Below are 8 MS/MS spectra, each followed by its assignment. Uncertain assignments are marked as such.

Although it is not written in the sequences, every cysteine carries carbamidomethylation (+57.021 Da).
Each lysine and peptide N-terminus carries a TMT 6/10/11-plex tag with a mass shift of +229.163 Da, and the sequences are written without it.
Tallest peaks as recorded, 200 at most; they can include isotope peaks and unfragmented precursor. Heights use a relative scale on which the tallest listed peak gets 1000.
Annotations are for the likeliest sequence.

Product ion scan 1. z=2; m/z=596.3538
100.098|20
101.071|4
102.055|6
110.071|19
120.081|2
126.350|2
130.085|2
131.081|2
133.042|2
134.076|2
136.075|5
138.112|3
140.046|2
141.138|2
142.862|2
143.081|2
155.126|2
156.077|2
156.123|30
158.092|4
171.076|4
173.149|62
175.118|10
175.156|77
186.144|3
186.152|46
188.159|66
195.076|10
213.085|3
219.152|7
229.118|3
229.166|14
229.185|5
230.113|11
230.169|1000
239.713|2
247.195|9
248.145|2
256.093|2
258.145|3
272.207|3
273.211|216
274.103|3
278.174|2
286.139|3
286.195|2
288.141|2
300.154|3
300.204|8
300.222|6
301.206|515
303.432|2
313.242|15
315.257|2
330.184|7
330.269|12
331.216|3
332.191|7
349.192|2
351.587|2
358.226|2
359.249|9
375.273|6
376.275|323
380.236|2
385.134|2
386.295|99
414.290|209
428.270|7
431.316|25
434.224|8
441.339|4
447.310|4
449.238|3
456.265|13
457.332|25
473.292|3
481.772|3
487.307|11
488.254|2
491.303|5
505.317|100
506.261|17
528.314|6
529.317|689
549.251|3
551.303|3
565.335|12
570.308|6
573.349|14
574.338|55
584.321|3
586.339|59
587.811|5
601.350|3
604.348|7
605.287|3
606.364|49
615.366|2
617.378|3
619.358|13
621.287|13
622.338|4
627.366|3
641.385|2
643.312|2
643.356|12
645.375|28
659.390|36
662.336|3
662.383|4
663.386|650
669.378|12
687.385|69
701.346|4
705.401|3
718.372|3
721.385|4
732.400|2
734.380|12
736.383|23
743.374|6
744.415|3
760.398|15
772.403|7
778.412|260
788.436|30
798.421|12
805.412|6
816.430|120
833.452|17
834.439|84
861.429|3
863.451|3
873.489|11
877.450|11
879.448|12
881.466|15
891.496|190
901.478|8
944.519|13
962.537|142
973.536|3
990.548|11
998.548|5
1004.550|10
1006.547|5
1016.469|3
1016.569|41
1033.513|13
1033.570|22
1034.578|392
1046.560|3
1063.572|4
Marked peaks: [(376.275, "y1"), (505.317, "y2"), (663.386, "y4"), (778.412, "y5"), (891.496, "y6"), (301.206, "b1"), (414.290, "b2"), (529.317, "b3"), (687.385, "b5"), (816.430, "b6"), (359.249, "y1-17"), (487.307, "y2-18"), (645.375, "y4-18"), (760.398, "y5-18"), (873.489, "y6-18"), (669.378, "b5-18"), (798.421, "b6-18"), (273.211, "a1"), (386.295, "a2"), (659.390, "a5"), (788.436, "a6"), (229.118, "internal ID"), (256.093, "internal DSA-18"), (274.103, "internal DSA"), (102.055, "imm(E)"), (230.169, "tag ion")]
Candidate: AIDSAEK
Confidence: 60%
Other possibilities: something unlisted - 40%

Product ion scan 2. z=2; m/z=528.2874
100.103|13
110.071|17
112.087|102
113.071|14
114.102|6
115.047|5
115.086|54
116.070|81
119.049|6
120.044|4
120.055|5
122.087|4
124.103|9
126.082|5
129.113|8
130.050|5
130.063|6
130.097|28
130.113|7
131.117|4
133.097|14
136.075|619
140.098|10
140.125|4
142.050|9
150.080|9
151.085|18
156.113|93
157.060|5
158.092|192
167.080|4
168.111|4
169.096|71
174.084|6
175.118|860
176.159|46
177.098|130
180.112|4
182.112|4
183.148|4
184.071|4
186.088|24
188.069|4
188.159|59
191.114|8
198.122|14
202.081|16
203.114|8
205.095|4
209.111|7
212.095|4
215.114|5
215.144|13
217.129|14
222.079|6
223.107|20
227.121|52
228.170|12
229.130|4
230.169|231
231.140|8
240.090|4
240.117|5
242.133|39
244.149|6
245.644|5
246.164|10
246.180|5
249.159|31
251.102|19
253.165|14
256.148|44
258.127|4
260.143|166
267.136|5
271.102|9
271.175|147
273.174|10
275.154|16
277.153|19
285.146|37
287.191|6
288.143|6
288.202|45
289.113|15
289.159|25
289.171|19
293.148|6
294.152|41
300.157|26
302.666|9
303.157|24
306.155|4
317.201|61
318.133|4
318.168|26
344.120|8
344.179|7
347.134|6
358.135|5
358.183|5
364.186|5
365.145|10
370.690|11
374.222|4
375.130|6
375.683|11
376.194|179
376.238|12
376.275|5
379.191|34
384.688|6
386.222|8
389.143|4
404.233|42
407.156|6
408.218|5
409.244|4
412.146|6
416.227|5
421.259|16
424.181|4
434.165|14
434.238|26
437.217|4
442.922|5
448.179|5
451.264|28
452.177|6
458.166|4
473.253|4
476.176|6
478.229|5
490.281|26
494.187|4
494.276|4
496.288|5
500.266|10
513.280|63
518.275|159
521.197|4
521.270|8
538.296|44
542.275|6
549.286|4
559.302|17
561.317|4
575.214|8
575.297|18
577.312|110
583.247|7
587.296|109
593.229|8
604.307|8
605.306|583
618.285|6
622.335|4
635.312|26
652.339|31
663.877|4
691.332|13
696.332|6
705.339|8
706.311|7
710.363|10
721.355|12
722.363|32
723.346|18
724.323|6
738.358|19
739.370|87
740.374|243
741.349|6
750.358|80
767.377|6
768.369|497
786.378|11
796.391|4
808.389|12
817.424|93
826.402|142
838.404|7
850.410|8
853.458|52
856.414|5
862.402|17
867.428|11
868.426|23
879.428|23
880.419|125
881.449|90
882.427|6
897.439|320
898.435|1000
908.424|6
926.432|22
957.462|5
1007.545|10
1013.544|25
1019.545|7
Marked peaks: [(175.118, "y1"), (288.202, "y2"), (451.264, "y3"), (538.296, "y4"), (652.339, "y5"), (739.370, "y6"), (317.201, "b1"), (404.233, "b2"), (518.275, "b3"), (605.306, "b4"), (768.369, "b5"), (881.449, "b6"), (158.092, "y1-17"), (271.175, "y2-17"), (434.238, "y3-17"), (521.270, "y4-17"), (635.312, "y5-17"), (721.355, "y6-18"), (386.222, "b2-18"), (500.266, "b3-18"), (587.296, "b4-18"), (750.358, "b5-18"), (376.238, "a2"), (490.281, "a3"), (577.312, "a4"), (740.374, "a5"), (853.458, "a6"), (184.071, "internal SN-18"), (202.081, "internal SN"), (223.107, "internal SY-28"), (249.159, "internal YL-28"), (251.102, "internal SY"), (271.102, "internal SNS-18"), (277.153, "internal YL"), (289.113, "internal SNS"), (347.134, "internal NSY-18"), (364.186, "internal SYL"), (365.145, "internal NSY"), (452.177, "internal SNSY"), (478.229, "internal NSYL"), (112.087, "imm(R-17)"), (129.113, "imm(R)"), (136.075, "imm(Y)"), (230.169, "tag ion")]
Candidate: SSNSYLR
Confidence: 90%
Other possibilities: none in contention
Backbone bonds with an ion: 6 of 6
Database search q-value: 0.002

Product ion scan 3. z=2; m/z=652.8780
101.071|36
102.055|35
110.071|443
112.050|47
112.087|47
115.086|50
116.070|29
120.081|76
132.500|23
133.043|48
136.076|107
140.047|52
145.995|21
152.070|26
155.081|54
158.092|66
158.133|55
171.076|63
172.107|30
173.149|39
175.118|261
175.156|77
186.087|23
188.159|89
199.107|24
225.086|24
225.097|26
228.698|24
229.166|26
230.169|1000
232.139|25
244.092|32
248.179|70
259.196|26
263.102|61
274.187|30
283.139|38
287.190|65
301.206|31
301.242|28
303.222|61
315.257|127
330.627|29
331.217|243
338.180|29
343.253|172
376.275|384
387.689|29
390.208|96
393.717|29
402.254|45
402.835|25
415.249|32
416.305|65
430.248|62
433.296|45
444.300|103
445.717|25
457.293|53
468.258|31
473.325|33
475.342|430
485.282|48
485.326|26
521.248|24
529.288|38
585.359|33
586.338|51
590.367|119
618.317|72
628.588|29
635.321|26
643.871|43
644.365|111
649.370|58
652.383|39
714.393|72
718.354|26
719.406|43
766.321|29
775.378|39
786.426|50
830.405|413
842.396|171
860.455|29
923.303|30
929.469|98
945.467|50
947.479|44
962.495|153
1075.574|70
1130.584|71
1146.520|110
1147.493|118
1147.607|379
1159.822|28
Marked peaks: [(376.275, "y1"), (475.342, "y2"), (590.367, "y3"), (719.406, "y4"), (962.495, "y6"), (343.253, "b1"), (457.293, "b2"), (586.338, "b3"), (830.405, "b5"), (929.469, "b6"), (945.467, "y6-17"), (315.257, "a1"), (643.871, "precursor-18(2+)"), (644.365, "precursor-17(2+)"), (102.055, "imm(E)"), (230.169, "tag ion")]
Candidate: LNEEDVK
Confidence: 85%
Other possibilities: something unlisted - 15%
Backbone bonds with an ion: 6 of 6
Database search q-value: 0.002

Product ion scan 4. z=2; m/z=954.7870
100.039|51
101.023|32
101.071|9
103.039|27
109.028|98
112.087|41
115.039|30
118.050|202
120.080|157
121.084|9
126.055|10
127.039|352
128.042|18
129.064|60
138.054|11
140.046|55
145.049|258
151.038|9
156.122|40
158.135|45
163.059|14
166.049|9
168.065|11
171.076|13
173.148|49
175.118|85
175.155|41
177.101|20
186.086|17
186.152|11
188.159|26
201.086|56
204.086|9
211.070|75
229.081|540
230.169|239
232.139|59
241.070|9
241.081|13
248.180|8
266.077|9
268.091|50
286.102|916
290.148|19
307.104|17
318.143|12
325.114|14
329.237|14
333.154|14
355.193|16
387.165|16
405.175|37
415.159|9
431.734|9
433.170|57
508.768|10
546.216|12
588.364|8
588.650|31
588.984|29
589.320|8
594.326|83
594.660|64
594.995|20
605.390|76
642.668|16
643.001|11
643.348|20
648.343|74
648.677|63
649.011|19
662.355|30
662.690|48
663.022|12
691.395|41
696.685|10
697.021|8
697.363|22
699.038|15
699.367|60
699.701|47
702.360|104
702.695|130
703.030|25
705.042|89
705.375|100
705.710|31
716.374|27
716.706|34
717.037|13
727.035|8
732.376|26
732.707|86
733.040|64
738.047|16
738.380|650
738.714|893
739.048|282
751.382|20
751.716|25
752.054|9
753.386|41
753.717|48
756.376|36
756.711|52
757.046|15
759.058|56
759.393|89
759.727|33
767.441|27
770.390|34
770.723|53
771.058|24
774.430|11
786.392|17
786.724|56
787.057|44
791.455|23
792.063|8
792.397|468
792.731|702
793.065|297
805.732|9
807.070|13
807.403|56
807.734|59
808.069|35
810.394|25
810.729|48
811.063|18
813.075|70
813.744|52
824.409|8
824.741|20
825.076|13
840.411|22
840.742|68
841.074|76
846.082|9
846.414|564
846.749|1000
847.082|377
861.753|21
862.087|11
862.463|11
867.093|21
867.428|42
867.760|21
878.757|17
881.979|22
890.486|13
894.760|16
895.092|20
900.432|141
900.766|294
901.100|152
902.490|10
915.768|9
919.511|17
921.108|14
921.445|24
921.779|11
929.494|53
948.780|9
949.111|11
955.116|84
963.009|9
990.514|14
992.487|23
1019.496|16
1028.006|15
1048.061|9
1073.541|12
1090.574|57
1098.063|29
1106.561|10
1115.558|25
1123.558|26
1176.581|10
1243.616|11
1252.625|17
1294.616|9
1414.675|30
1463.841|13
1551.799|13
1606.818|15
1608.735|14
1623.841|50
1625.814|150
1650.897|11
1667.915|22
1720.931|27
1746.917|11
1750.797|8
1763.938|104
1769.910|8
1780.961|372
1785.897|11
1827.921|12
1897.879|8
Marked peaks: no assignments
Candidate: unassigned

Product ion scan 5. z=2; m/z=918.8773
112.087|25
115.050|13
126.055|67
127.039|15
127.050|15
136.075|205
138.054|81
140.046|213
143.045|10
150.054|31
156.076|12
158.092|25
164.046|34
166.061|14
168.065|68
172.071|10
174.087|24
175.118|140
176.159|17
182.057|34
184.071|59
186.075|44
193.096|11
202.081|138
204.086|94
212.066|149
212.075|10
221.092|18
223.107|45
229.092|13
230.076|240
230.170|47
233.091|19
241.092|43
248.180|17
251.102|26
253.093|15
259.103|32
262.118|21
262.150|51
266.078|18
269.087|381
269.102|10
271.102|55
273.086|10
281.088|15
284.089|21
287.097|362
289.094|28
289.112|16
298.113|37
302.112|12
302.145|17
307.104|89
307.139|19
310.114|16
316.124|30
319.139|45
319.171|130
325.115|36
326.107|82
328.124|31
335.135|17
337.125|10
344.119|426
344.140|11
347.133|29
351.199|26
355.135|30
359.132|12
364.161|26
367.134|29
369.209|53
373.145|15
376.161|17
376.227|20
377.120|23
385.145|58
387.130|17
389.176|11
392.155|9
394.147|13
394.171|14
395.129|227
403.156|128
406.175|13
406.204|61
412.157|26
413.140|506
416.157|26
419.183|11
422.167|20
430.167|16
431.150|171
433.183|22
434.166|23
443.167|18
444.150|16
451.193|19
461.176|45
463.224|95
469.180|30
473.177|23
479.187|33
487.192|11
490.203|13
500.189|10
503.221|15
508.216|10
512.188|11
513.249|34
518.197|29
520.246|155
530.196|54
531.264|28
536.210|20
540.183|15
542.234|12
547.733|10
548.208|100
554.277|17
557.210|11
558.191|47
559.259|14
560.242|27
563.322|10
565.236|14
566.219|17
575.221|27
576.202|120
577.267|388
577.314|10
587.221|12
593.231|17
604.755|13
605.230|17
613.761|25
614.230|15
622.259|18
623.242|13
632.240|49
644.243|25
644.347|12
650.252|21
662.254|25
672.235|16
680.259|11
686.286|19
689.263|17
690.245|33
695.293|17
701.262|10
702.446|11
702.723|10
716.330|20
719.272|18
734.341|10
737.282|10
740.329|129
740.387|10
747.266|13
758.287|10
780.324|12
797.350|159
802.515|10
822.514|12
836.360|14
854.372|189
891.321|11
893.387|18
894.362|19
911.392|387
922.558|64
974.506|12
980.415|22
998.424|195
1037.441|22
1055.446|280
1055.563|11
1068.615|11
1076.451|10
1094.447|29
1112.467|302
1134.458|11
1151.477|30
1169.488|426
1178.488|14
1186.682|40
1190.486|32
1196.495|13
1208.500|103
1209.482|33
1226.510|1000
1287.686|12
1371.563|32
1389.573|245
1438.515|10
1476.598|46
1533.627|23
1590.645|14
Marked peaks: no assignments
Candidate: not identified

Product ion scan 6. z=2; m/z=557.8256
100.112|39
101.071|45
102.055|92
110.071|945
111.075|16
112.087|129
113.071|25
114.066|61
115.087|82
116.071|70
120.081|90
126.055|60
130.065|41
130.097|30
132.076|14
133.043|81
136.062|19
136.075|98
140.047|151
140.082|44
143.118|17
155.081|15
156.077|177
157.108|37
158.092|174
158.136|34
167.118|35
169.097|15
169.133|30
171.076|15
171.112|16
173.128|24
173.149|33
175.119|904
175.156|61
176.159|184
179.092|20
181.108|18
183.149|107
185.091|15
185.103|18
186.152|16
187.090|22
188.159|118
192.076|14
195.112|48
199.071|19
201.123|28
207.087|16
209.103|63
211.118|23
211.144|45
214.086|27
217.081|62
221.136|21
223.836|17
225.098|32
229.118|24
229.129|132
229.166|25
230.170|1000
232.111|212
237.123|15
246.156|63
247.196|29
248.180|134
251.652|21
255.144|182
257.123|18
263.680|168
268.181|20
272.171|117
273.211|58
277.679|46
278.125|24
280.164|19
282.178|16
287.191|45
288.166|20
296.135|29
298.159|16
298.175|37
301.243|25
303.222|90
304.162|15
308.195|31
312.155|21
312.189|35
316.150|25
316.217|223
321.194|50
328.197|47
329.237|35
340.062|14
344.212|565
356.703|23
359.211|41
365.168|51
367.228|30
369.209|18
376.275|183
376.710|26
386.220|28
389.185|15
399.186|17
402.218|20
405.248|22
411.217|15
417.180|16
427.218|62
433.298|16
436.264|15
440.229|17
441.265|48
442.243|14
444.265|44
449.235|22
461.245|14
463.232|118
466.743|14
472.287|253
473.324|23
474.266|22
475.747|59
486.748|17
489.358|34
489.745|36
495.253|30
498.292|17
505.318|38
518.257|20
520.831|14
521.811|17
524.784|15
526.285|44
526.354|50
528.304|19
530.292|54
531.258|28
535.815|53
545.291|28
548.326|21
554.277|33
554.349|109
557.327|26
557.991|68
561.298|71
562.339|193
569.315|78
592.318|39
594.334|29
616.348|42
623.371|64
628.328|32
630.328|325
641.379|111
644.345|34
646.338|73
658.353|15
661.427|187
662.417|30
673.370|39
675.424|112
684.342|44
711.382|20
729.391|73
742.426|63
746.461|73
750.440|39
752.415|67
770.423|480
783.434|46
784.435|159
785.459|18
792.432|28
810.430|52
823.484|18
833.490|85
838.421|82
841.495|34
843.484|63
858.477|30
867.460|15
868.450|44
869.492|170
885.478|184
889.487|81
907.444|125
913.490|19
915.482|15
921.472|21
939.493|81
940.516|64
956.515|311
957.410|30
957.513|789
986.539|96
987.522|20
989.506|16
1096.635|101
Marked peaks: [(175.119, "y1"), (246.156, "y2"), (474.266, "y4"), (561.298, "y5"), (386.220, "y7(2+)"), (344.212, "b1"), (441.265, "b2"), (554.349, "b3"), (641.379, "b4"), (770.423, "b5"), (869.492, "b6"), (157.108, "y1-18"), (158.092, "y1-17"), (229.129, "y2-17"), (328.197, "y3-17"), (623.371, "b4-18"), (752.415, "b5-18"), (316.217, "a1"), (526.354, "a3"), (742.426, "a5"), (841.495, "a6"), (280.164, "internal PIS-18"), (298.175, "internal PIS"), (316.150, "internal SEV"), (427.218, "internal PISE"), (526.285, "internal PISEV"), (102.055, "imm(E)"), (112.087, "imm(R-17)"), (230.170, "tag ion")]
Candidate: NPISEVAR
Confidence: 90%
Other possibilities: none in contention
Backbone bonds with an ion: 7 of 7
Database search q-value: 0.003

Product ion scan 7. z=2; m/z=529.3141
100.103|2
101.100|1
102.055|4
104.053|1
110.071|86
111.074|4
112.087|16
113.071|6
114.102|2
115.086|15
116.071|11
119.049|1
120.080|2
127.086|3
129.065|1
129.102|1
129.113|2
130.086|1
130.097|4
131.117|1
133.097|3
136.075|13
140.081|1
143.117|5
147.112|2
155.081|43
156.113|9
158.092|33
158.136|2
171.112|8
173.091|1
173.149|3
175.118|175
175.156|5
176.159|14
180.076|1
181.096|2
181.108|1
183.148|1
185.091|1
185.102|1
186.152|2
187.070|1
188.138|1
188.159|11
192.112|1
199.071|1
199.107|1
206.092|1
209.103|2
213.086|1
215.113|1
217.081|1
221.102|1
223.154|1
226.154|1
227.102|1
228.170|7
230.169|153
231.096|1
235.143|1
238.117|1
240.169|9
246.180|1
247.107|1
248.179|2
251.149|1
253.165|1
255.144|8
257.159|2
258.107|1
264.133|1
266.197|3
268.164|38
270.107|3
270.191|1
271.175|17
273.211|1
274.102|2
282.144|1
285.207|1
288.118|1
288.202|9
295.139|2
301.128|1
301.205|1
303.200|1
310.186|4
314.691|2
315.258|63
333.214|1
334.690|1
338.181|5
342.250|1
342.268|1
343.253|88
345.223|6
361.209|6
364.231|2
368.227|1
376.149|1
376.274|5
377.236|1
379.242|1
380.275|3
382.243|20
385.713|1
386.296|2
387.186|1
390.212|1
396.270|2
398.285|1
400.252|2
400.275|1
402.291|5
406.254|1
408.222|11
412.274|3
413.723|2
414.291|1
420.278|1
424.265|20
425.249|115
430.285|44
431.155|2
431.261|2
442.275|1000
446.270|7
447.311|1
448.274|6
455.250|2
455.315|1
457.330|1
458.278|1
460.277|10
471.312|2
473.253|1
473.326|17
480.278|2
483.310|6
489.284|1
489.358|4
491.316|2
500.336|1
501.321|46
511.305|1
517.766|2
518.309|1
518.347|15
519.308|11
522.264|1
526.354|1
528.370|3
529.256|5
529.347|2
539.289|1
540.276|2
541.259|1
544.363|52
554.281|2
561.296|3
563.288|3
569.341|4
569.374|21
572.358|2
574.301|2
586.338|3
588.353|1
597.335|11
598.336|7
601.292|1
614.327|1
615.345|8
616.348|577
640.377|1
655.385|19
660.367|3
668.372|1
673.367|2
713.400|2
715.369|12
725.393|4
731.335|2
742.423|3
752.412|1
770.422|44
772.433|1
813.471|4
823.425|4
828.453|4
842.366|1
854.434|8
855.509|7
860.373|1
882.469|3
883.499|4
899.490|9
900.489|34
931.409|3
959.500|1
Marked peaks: [(175.118, "y1"), (288.202, "y2"), (345.223, "y3"), (442.275, "y4"), (715.369, "y7"), (343.253, "b1"), (430.285, "b2"), (501.321, "b3"), (616.348, "b4"), (713.400, "b5"), (770.422, "b6"), (883.499, "b7"), (158.092, "y1-17"), (270.191, "y2-18"), (271.175, "y2-17"), (424.265, "y4-18"), (425.249, "y4-17"), (539.289, "y5-18"), (540.276, "y5-17"), (412.274, "b2-18"), (483.310, "b3-18"), (752.412, "b6-18"), (315.258, "a1"), (402.291, "a2"), (473.326, "a3"), (588.353, "a4"), (742.423, "a6"), (855.509, "a7"), (127.086, "internal PG-28"), (143.117, "internal GL-28"), (155.081, "internal PG"), (171.112, "internal GL"), (185.091, "internal DP-28"), (187.070, "internal AD"), (213.086, "internal DP"), (268.164, "internal PGL"), (270.107, "internal DPG"), (274.102, "internal SAD"), (112.087, "imm(R-17)"), (129.113, "imm(R)"), (230.169, "tag ion")]
Candidate: ISADPGLR
Confidence: 90%
Other possibilities: none in contention
Backbone bonds with an ion: 7 of 7
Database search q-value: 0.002

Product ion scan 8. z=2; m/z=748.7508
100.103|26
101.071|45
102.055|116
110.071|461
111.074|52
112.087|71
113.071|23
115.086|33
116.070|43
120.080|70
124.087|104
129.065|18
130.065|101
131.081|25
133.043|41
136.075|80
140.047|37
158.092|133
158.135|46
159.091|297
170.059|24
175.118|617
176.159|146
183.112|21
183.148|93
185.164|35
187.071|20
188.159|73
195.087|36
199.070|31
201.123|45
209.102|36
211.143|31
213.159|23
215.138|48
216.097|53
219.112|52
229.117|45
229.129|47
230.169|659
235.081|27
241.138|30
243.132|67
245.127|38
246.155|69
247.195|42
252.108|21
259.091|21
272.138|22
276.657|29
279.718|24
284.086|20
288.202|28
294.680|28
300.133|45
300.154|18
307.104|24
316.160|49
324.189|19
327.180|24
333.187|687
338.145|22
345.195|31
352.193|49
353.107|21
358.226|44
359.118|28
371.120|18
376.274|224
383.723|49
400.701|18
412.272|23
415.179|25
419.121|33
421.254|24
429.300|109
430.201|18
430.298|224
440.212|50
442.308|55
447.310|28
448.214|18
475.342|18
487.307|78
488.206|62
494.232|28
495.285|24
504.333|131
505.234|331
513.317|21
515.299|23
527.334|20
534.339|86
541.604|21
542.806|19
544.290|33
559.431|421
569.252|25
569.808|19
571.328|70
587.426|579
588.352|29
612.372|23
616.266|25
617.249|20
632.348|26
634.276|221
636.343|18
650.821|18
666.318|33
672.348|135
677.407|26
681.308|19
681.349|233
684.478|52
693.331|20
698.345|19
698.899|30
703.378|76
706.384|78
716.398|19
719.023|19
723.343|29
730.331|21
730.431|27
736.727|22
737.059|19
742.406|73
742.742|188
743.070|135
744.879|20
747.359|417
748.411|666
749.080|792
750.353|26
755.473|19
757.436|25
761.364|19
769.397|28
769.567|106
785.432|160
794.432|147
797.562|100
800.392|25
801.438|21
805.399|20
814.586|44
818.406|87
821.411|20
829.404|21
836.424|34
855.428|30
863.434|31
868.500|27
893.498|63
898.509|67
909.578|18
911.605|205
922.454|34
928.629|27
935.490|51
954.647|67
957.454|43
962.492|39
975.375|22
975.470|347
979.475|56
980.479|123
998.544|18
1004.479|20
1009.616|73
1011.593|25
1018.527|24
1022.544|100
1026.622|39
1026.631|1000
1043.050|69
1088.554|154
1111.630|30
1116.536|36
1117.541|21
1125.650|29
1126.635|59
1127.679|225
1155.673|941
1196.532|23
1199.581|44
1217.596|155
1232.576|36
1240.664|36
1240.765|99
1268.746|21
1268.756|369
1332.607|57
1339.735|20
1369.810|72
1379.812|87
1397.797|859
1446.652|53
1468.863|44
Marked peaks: no assignments
Candidate: none found

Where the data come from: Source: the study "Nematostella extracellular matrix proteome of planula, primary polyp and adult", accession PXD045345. The biological source of the sample is Nematostella vectensis. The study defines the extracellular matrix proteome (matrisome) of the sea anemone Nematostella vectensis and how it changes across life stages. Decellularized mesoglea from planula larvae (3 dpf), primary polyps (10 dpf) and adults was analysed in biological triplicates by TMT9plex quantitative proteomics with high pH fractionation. Protease for the digest: trypsin. Instrument = Q Exactive.